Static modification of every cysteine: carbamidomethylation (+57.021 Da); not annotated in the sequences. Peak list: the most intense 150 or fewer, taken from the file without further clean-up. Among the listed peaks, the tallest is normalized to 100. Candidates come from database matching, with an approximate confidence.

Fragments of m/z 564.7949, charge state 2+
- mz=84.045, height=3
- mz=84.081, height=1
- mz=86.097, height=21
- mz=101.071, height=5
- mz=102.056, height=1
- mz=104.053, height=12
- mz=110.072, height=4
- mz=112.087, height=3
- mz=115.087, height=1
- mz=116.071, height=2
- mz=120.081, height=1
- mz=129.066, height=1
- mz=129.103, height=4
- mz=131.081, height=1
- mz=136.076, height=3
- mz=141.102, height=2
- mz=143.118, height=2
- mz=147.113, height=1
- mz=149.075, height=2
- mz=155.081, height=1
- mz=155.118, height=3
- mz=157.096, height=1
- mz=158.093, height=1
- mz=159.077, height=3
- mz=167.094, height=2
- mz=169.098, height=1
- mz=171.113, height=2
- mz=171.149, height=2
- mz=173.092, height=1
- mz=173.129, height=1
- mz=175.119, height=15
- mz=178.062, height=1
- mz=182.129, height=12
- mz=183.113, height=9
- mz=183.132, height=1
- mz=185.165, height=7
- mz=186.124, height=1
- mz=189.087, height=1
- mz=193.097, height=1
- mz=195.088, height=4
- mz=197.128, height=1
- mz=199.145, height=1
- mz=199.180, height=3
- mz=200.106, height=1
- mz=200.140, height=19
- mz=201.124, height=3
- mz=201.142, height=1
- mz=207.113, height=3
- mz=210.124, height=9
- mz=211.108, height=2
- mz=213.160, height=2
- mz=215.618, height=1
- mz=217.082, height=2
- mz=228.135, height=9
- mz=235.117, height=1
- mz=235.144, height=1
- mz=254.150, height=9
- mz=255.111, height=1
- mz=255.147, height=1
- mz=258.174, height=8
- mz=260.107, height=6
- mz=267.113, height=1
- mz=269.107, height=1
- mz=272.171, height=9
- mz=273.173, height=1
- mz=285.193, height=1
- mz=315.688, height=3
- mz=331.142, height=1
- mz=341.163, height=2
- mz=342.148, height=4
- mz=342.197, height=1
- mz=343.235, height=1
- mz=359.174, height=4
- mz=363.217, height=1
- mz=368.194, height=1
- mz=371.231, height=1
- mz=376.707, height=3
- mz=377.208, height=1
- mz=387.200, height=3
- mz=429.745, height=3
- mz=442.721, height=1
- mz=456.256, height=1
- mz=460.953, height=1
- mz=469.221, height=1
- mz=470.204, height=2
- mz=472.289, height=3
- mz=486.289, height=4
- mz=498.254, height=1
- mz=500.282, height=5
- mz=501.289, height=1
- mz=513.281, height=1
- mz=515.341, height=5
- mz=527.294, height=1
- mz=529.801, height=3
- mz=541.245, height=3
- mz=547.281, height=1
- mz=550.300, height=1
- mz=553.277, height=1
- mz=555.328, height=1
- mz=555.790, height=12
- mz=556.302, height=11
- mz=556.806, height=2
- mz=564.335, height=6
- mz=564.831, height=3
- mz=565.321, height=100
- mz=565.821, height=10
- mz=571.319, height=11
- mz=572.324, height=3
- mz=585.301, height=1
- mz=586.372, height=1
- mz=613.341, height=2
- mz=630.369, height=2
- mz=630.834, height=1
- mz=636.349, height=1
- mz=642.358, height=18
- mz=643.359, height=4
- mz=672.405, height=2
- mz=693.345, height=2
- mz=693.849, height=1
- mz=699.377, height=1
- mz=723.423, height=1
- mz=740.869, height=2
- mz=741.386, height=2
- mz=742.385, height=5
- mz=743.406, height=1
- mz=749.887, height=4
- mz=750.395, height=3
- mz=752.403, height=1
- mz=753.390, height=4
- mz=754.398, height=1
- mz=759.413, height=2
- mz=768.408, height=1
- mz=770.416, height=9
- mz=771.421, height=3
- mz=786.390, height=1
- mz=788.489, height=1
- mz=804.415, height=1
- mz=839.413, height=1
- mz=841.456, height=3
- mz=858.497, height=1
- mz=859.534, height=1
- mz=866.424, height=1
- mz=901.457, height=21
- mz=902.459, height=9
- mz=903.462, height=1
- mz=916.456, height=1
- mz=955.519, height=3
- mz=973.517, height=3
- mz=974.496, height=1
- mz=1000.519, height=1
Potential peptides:
1) QVMQAALDRP (almost certain, 99%)
PTMs: none; Molecular formula: C47H81N15O15S; Calculated mass: 1127.5757 Da; Precursor error: -0.4 ppm; Intensity explained: 42%; Bond coverage: 9 of 9; Organism: Frankia alni; Observed mass: 1127.575 Da; Order taken from the database: none
Peak assignments:
- 84.05: immonium Q-NH3
- 86.10: immonium L/I
- 101.07: a1
- 104.05: immonium M
- 112.09: immonium R-NH3
- 116.07: y1
- 200.14: a2
- 201.14: a2 13C
- 210.12: b2-H2O
- 211.11: b2-NH3
- 228.14: b2
- 255.15: y2-NH3
- 260.11: int MQ
- 272.17: y2
- 273.17: y2 13C
- 331.14: int MQA
- 341.16: b3-H2O
- 342.15: b3-NH3
- 359.17: b3
- 376.71: y7-H2O(2+)
- 377.21: y7-H2O(2+) 13C
- 387.20: y3
- 442.72: y8-NH3(2+)
- 456.26: int ALDR
- 469.22: b4-H2O
- 470.20: b4-NH3
- 498.25: b9-H2O(2+)
- 500.28: y4
- 501.29: y4 13C
- 541.25: b5-NH3
- 555.79: precursor-H2O(2+)
- 571.32: y5
- 572.32: y5 13C
- 642.36: y6
- 643.36: y6 13C
- 742.39: b7
- 752.40: y7-H2O
- 753.39: y7-NH3
- 754.40: y7-NH3 13C
- 770.42: y7
- 771.42: y7 13C
- 839.41: b8-H2O
- 901.46: y8
- 902.46: y8 13C
- 903.46: y8 13C2
- 1000.52: y9
Likely co-fragmented peptide: ASLVEDAIRR, charge 2, m/z 565.32; its peaks: b2 159.08, y1 175.12, b4 371.23, y4 515.34, y5 630.37, y6 759.41, b9 955.52

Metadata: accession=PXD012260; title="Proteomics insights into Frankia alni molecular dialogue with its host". Sample organism: Frankia alni ACN14a. Sample conditions: strain: ACN14a. The protein sample was treated with trypsin for digestion. Note that the instrument was Q Exactive.